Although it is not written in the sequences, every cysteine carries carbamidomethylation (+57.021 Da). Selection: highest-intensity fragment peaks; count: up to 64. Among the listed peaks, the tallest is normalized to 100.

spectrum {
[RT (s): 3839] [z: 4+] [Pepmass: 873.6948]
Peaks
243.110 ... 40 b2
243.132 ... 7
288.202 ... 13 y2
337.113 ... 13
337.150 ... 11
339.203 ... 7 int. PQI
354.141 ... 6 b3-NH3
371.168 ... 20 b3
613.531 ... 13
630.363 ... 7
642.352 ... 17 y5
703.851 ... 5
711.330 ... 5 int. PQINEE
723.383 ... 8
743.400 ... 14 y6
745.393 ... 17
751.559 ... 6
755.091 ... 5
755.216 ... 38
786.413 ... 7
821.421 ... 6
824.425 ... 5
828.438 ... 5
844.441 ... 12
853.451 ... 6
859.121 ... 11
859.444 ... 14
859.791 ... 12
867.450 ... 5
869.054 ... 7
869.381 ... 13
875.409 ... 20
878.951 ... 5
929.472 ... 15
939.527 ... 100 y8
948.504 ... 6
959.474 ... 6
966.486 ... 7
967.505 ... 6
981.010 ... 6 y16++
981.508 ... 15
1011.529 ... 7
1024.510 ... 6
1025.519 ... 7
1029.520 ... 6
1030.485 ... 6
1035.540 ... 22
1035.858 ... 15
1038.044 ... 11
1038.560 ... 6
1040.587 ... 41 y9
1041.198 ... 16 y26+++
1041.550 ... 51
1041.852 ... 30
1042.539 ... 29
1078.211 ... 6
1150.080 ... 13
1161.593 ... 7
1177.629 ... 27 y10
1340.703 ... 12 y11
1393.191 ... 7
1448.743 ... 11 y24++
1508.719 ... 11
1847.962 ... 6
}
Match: NQQPQINEEISHLISFCLYHTPVTPQELR (good, 90%)
Modifications: only the fixed ones; Molecular formula: C154H239N43O48S; Explained intensity: 38%; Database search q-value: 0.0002; Taxon: Homo sapiens; Neutral mass: 3490.750 Da; Order taken from the database: N1-Q2, P4-Q5, I6-L13, I14-L18, P22-V23, P25-E27, L28-R29

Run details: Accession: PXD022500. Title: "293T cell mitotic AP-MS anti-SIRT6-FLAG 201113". Sample species: Homo sapiens. Experimental condition: strain: HEK293T; material: cells; treatment: paclitaxel (mitotic arrest); time: mitosis; medium: DMEM with 10% fetal bovine serum; extract: anti-FLAG immunoprecipitation, in-gel digest. The protein sample was treated with trypsin for digestion. Spectra from Q Exactive HF, fragmentation method HCD.